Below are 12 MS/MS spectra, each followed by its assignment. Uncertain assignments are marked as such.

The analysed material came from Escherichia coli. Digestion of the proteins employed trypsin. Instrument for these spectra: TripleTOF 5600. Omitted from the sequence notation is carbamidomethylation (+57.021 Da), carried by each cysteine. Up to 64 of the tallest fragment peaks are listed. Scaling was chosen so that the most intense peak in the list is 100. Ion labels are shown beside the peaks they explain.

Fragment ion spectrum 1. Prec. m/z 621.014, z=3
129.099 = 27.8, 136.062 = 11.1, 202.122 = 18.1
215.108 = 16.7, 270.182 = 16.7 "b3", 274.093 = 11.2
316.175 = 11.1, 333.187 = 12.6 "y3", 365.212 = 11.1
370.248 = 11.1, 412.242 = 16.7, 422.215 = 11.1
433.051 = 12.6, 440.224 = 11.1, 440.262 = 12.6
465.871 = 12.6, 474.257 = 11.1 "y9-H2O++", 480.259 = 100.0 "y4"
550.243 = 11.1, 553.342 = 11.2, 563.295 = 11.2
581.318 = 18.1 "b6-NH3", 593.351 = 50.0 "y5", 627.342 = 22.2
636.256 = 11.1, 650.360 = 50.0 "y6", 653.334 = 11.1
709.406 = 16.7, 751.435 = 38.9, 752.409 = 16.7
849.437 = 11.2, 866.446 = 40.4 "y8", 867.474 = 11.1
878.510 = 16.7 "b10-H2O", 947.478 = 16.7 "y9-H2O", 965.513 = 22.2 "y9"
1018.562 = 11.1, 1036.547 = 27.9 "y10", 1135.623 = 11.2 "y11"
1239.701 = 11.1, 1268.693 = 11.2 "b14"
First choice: GVLTNLGAVAVDTGIFTGR
Reliability: 0.99
Calculated monoisotopic mass: 1860.0105 Da
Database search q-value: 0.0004

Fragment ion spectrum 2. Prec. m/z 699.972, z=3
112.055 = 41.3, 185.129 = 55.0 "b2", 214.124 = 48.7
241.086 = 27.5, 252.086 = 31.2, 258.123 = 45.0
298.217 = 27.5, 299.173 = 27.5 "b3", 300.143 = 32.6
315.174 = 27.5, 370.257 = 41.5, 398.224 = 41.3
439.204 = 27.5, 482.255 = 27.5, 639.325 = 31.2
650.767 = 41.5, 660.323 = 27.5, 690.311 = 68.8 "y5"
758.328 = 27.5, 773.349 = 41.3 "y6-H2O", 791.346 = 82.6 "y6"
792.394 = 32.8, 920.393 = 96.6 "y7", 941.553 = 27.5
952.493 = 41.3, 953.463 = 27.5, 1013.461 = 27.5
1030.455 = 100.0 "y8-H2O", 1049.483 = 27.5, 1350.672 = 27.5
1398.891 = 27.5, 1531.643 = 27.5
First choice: ALNVEEQS(+79.97)VQETEQEER
Reliability: 0.80
Not ruled out: ALNVEEQSVQET(+79.97)EQEER [0.10]
Same sequence; the site is what is uncertain.

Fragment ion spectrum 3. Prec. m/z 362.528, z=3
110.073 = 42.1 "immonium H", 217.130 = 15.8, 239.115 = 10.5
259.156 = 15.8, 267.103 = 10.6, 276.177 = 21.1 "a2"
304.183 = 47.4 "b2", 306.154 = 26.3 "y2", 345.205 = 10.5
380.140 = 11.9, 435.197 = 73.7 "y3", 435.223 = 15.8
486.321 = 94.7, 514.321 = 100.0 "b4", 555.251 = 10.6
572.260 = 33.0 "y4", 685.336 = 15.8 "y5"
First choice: RFPLHEMR
Reliability: 0.99
Calculated monoisotopic mass: 1084.5600 Da
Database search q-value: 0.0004

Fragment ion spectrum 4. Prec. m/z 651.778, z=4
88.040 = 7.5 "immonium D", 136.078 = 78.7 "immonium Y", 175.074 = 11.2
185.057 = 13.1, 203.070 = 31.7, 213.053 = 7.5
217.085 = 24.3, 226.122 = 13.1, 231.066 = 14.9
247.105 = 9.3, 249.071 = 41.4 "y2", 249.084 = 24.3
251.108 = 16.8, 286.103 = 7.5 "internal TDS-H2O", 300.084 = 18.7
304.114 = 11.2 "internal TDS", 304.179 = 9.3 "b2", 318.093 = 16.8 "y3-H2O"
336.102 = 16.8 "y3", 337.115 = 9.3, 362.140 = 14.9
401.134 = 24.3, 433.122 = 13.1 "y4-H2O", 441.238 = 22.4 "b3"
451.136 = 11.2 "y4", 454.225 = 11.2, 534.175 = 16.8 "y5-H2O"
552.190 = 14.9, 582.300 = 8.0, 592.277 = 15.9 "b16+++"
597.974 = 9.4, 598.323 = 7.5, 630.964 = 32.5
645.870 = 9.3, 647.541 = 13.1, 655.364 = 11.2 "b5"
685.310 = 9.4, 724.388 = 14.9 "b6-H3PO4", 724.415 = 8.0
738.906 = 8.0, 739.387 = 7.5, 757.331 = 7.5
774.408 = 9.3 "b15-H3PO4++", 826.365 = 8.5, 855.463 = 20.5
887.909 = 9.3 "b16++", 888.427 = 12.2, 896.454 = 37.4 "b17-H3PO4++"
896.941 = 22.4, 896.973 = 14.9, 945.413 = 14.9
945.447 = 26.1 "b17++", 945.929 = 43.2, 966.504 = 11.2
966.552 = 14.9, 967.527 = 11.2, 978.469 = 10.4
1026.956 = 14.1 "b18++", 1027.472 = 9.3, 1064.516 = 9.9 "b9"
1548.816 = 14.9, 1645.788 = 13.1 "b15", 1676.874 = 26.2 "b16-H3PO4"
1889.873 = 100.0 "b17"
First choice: RFHTLS(+79.97)GGKPQVEGAEDYTDSDD
Reliability: 0.90
Not ruled out: RFHT(+79.97)LSGGKPQVEGAEDYTDSDD [0.10]
Same sequence; the site is what is uncertain.
Calculated monoisotopic mass: 2603.0813 Da
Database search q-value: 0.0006

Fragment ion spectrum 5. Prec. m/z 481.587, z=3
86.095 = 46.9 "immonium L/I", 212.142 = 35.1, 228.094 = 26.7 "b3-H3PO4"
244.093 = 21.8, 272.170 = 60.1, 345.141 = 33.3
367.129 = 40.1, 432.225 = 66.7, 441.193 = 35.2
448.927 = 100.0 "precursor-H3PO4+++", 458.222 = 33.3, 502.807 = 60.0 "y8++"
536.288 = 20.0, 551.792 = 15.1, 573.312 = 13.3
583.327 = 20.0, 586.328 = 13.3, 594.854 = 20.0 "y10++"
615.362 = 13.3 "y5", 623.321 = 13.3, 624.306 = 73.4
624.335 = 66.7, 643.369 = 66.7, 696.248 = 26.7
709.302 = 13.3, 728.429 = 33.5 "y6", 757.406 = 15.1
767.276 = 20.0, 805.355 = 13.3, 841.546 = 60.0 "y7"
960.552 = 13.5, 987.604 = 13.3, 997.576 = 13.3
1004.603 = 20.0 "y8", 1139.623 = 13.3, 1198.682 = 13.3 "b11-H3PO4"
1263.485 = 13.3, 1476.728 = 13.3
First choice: SS(+79.97)AIYLLRPTNK
Reliability: 0.50
Not ruled out: S(+79.97)SAIYLLRPTNK [0.35]
Same sequence; the site is what is uncertain.

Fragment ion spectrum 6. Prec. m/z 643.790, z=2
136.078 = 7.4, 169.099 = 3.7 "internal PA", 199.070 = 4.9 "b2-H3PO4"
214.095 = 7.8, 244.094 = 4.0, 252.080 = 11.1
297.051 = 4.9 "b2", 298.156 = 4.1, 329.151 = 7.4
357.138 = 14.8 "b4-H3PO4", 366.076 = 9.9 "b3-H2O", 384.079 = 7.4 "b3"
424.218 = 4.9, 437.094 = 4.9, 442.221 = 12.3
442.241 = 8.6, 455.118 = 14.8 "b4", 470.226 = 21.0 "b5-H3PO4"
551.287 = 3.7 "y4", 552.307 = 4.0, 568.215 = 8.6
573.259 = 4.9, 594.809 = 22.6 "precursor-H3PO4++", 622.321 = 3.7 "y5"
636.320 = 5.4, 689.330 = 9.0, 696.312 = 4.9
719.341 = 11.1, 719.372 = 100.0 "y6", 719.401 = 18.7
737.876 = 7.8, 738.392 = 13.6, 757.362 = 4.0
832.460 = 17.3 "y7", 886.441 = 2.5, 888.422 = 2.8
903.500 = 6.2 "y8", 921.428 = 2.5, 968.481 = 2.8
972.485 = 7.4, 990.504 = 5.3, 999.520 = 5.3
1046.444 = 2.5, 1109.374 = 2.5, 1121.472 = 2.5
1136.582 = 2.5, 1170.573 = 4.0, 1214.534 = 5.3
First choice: S(+79.97)ESAIPAEQFK
Reliability: 0.99
Calculated monoisotopic mass: 1285.5591 Da
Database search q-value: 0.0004

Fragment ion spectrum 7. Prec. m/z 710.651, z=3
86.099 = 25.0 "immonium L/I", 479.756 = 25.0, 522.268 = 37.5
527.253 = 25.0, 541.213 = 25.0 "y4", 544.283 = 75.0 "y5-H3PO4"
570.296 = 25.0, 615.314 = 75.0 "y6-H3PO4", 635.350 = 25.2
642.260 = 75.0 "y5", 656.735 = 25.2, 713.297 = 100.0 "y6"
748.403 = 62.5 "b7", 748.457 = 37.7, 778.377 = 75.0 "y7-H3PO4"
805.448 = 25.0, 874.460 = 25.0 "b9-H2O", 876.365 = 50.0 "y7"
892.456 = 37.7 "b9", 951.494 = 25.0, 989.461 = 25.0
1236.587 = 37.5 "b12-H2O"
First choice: AANHQIIGSSQM(+15.99)YATAQS(+79.97)R
Reliability: 0.90
Calculated monoisotopic mass: 2128.9361 Da
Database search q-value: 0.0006

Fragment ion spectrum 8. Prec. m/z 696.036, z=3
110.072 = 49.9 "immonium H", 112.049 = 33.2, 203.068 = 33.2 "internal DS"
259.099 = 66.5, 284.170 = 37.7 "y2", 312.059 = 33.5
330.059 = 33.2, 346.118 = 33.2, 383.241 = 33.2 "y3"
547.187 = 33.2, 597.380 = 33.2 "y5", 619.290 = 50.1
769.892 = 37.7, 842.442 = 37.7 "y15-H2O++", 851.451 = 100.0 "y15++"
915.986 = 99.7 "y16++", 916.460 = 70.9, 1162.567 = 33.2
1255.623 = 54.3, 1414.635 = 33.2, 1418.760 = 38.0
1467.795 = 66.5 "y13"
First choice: AAIEYAIANDRDSVTLVHK
Reliability: 0.90
Calculated monoisotopic mass: 2085.0855 Da
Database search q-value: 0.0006

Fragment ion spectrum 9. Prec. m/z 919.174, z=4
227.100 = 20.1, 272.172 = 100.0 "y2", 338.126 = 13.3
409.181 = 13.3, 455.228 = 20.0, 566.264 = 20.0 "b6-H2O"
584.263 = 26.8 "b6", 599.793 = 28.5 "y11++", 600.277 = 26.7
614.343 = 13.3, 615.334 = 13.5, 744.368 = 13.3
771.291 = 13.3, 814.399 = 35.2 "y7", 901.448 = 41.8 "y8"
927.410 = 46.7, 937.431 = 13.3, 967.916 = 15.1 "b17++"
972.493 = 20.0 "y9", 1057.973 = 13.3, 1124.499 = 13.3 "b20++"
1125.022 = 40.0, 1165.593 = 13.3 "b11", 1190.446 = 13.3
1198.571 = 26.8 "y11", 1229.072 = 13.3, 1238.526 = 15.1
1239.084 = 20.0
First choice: TPEGQAPEEIIMDQHEEIEAVEPEASAEQVDPR
Reliability: 0.90
Calculated monoisotopic mass: 3672.6737 Da
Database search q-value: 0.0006

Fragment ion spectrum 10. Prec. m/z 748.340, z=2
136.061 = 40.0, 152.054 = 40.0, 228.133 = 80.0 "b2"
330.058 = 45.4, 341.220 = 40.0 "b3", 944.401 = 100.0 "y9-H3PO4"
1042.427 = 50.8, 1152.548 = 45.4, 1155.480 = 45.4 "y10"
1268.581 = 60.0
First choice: NIILSS(+79.97)QPGTDDR
Reliability: 0.60
Not ruled out: NIILS(+79.97)SQPGTDDR [0.25]
Same sequence; the site is what is uncertain.

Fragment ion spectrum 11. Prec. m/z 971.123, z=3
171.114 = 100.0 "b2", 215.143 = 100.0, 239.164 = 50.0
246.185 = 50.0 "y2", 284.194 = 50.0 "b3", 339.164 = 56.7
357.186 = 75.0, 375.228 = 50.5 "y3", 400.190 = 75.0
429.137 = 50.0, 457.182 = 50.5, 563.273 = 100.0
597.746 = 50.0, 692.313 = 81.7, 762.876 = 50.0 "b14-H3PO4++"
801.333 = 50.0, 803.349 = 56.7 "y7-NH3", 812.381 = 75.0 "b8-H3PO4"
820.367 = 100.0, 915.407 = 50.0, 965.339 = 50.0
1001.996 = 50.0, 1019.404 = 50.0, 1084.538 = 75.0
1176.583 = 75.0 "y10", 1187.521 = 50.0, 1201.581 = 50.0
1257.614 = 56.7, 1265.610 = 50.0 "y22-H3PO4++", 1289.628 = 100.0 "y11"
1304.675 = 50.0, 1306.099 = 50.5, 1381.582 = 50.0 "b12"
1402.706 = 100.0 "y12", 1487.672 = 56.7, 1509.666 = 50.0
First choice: AVIESENS(+79.97)AERDQLLENLQEGMEVK
Reliability: 0.50
Not ruled out: AVIES(+79.97)ENSAERDQLLENLQEGMEVK [0.40]
Same sequence; the site is what is uncertain.

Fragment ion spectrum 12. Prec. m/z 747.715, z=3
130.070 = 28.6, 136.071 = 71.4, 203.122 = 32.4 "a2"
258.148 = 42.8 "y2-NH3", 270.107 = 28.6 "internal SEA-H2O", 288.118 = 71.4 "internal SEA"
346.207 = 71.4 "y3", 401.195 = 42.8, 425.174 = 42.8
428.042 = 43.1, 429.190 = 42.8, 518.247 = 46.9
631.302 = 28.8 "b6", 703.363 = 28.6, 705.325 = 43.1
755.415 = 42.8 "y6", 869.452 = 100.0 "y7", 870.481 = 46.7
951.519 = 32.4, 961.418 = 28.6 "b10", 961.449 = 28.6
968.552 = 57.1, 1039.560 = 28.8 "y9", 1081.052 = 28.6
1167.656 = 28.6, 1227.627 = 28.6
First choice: MVSEAIASGDIQAVNYFVAQK
Reliability: 0.90
Calculated monoisotopic mass: 2240.1147 Da
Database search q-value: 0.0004